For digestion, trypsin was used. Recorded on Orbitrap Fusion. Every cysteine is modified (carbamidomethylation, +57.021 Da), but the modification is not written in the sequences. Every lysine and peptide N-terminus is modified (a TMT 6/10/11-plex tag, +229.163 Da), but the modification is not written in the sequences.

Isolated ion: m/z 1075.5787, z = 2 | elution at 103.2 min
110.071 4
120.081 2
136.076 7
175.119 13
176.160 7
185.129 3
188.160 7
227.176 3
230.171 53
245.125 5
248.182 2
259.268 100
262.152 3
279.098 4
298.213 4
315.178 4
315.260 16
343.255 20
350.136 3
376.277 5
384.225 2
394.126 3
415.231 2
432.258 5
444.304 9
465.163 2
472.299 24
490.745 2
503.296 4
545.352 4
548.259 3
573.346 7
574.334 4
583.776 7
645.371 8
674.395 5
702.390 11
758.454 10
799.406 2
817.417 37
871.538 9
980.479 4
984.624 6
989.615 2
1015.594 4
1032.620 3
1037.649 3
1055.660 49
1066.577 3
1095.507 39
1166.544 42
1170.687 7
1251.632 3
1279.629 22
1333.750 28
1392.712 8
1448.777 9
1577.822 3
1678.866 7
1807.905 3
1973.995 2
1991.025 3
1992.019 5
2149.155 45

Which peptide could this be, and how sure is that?
LETEDYDAIILAAAGLSR
Conf.: confident

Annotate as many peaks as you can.
136.076: imm(Y)
175.119: y1
185.129: internal AI
227.176: internal II
230.171: whole tag
245.125: y2-NH3
262.152: y2
279.098: internal DY
298.213: internal AII
315.260: a1
343.255: b1
350.136: internal YDA
394.126: internal DYD
415.231: y4-NH3
432.258: y4
444.304: a2
465.163: internal DYDA
472.299: b2
503.296: y5
545.352: a3
573.346: b3
574.334: y6
645.371: y7
674.395: a4
702.390: b4
758.454: y8
799.406: b5-H2O
817.417: b5
871.538: y9
980.479: b6
984.624: y10
1037.649: y11-H2O
1055.660: y11
1066.577: precursor-H2O++
1095.507: b7
1166.544: b8
1170.687: y12
1251.632: a9
1279.629: b9
1333.750: y13
1392.712: b10
1448.777: y14
1577.822: y15
1678.866: y16
1807.905: y17